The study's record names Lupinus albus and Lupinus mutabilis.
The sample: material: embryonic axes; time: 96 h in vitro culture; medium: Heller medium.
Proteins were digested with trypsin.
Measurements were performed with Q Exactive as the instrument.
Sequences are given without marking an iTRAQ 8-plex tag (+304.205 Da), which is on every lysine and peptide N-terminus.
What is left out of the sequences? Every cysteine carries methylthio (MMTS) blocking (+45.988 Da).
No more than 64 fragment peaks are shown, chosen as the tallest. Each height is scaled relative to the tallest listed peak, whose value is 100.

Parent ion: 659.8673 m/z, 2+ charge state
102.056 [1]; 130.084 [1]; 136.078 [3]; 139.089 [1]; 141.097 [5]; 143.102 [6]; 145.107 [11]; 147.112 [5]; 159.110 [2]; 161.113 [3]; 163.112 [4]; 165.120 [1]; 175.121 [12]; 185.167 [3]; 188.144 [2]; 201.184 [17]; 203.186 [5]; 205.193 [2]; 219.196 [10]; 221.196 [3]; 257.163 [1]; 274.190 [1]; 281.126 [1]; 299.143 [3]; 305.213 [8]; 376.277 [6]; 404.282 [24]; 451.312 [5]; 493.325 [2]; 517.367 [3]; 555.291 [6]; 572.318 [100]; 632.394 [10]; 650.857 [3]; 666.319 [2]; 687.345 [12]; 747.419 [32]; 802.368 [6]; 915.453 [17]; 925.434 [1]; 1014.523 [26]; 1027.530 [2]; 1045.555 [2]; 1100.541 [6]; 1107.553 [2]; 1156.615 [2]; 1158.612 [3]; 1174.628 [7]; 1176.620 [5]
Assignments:
- 175.121: y1
- 274.190: y2
- 572.318: y5
- 687.345: y6
- 802.368: y7
- 915.453: y8
- 404.282: b1
- 517.367: b2
- 632.394: b3
- 747.419: b4
- 1045.555: b7
- 257.163: y2-NH3
- 555.291: y5-NH3
- 1027.530: b7-H2O
- 650.857: parent-H2O^2
- 305.213: cleaved tag
First choice: VLDDPNSVR - 0.99
Chemical formula: C49[13C]7H95N16[15N]O19
Calculated mass: 1317.7195 Da
Explained intensity: 60%
Cleavages seen: 6 of 8
From protein: Dual specificity protein phosphatase 4 (LLUT_LOCUS22296, A0AAV1XI69)